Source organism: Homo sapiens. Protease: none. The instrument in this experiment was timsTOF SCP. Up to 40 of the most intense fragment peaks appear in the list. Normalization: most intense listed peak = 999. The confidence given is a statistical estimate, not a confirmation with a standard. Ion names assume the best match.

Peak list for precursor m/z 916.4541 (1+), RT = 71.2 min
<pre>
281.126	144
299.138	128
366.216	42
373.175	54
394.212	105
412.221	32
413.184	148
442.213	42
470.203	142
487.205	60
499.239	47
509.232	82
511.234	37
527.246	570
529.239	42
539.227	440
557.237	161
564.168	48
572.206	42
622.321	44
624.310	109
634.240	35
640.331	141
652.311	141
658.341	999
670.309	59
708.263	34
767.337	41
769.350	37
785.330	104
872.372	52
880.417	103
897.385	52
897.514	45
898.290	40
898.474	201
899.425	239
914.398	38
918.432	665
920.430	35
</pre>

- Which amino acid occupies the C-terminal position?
  It is leucine or isoleucine (L/I).

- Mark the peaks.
  658.34: y7; 413.18: b4; 470.20: b5; 557.24: b6; 670.31: b7; 785.33: b8; 640.33: y7-H2O; 539.23: b6-H2O; 652.31: b7-H2O; 767.34: b8-H2O; 442.21: a5; 529.24: a6; 899.43: precursor-NH3; 299.14: int PGGS; 373.18: int GSID; 412.22: int PGGSI; 527.25: int PGGSID

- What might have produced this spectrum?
  * [Gln->pyro-Glu]-QFPGGSIDL, confident, 99%

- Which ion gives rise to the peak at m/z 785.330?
  That peak, m/z 785.330, is b8: the first 8 residues (QFPGGSID), charge 1+.